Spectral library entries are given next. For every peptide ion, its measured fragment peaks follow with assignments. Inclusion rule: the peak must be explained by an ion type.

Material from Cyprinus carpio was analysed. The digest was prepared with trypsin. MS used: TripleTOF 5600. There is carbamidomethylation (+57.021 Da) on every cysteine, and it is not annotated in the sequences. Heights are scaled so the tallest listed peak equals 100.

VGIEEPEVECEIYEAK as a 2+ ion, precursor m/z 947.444
	129.1018 ... 5 (a2)
	218.1510 ... 5 (y2)
	229.1200 ... 3 (internal-EV)
	259.0936 ... 9 (internal-EE)
	399.2215 ... 5 (b4)
	510.2597 ... 9 (y4)
	528.2629 ... 5 (b5)
	623.3449 ... 7 (y5)
	683.8307 ... 11 (y11²⁺)
	912.3994 ... 5 (y7)
	1041.4633 ... 14 (y8)
	1140.5356 ... 9 (y9)
	1269.5503 ... 5 (y10)
	1366.6250 ... 100 (y11)
	1495.6866 ... 18 (y12)
	1606.6964 ... 7 (y13-H2O)
	1624.7150 ... 7 (y13)
Chance of being right: 99%